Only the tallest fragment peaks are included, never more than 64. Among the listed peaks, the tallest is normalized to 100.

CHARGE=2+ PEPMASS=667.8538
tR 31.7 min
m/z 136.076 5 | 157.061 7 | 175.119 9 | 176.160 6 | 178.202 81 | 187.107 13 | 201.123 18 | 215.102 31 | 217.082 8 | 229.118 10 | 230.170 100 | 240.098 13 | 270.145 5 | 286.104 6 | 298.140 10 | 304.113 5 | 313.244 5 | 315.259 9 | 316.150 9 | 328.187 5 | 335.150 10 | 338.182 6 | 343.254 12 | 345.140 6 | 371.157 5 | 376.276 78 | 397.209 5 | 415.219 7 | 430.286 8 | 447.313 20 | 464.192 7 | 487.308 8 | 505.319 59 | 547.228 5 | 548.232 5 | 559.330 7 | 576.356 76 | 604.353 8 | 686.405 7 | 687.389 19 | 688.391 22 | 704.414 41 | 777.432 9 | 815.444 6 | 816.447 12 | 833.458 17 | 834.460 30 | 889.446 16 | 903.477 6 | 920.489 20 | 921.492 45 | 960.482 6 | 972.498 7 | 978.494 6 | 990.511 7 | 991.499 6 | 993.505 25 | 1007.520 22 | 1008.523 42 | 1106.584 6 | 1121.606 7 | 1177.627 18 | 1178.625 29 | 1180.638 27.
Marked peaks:
ion	m/z
a2	187.107
b2	215.102
intact tag	230.170
int. SSE-H2O	286.104
int. DLS-H2O	298.140
int. SSE	304.113
int. DLS	316.150
b3	328.187
int. SEQ	345.140
y1	376.276
b4-H2O	397.209
b4	415.219
y2-H2O	487.308
y2	505.319
y3-NH3	559.330
y3	576.356
y4-H2O	686.405
y4-NH3	687.389
y4	704.414
y5-H2O	815.444
y5	833.458
y6	920.489
y7	1007.520
Leading candidate: VDLSSEQAEK[TMT6plex], 0.99
Elemental formula: C53[13C]4H96N13[15N]O22
Precursor mass error: +0.2 ppm
Explained intensity: 49%
Cleavages seen: 8 of 9
Organism: Mus musculus
Residues whose order the peaks leave open: V1-D2

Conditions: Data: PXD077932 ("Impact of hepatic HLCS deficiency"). The sample comes from Mus musculus. Conditions of this sample: run type: fraction series; material: liver; genotype: Hlcs floxed; time: 24 h fasted; tmt mix: eGFP-injected control and iCre-injected Hlcs liver knockout; fraction: 14. The digesting enzyme was trypsin. Spectra from Orbitrap Fusion Lumos, fragmentation method HCD.